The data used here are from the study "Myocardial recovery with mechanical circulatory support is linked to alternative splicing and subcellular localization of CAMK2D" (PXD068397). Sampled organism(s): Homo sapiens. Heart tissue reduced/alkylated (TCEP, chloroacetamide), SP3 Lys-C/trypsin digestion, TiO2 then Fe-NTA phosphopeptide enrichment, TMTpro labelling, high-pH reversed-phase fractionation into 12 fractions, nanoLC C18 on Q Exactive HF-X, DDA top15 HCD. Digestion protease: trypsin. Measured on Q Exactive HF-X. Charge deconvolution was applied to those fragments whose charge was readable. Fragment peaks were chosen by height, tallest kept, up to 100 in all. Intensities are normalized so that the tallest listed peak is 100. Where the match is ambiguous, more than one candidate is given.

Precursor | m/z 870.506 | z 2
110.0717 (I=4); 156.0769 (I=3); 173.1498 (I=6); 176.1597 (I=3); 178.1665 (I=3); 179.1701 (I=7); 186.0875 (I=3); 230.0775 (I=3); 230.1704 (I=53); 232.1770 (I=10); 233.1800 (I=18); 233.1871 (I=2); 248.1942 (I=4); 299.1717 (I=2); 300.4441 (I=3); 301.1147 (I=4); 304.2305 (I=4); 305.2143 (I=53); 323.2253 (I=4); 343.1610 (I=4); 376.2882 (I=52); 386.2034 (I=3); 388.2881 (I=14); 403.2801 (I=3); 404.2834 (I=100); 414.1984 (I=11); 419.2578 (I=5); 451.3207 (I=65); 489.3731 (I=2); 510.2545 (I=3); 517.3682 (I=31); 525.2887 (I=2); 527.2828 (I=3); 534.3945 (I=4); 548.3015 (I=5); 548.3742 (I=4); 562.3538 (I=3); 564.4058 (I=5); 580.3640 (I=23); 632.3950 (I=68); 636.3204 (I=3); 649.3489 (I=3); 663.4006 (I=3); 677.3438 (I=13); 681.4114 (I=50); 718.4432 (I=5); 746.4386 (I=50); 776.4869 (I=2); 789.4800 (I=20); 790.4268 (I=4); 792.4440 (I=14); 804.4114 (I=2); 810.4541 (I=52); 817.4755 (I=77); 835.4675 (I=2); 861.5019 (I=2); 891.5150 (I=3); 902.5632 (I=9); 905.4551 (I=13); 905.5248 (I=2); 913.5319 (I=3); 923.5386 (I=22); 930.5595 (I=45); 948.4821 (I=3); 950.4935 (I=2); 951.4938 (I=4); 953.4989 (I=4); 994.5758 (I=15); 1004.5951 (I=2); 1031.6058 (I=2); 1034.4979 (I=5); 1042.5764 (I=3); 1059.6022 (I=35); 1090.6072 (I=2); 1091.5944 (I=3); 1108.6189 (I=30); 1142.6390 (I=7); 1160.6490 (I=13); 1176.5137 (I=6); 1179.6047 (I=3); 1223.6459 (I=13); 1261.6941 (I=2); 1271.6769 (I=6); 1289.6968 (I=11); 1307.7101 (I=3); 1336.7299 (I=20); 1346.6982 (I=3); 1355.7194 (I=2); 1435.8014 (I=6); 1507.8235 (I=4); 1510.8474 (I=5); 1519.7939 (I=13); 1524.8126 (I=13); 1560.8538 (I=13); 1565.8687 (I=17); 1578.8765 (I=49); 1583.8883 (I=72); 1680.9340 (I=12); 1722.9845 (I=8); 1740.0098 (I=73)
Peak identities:
* 186.0875 = internal NA
* 230.0775 = internal DN
* 299.1717 = internal NAI
* 301.1147 = internal DNA
* 305.2143 = intact tag
* 343.1610 = internal LDN
* 376.2882 = a1
* 404.2834 = b1
* 414.1984 = internal LDNA
* 451.3207 = y1
* 489.3731 = a2
* 517.3682 = b2
* 562.3538 = y2-H2O
* 580.3640 = y2
* 632.3950 = b3
* 663.4006 = y3-H2O
* 681.4114 = y3
* 718.4432 = a4
* 746.4386 = b4
* 789.4800 = a5
* 792.4440 = y4-H2O
* 810.4541 = y4
* 817.4755 = b5
* 861.5019 = precursor-H2O++
* 902.5632 = a6
* 905.5248 = y5-H2O
* 913.5319 = b6-NH3
* 923.5386 = y5
* 930.5595 = b6
* 994.5758 = y6
* 1031.6058 = a7
* 1042.5764 = b7-NH3
* 1059.6022 = b7
* 1090.6072 = y7-H2O
* 1091.5944 = y7-NH3
* 1108.6189 = y7
* 1142.6390 = b8-H2O
* 1160.6490 = b8
* 1223.6459 = y8
* 1261.6941 = a9
* 1271.6769 = b9-H2O
* 1289.6968 = b9
* 1336.7299 = y9
* 1740.0098 = precursor
Match: (tmtpro)-VLDNAIETEK(tmtpro) - high, 99%
Formula: C64[13C]14H132N14[15N]4O25 | Calculated mass: 1738.9962 Da | Share of listed intensity explained: 68% | Bond coverage: 9 of 9 | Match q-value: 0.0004 | Organism: Homo sapiens | Order not fixed by the main ion series: none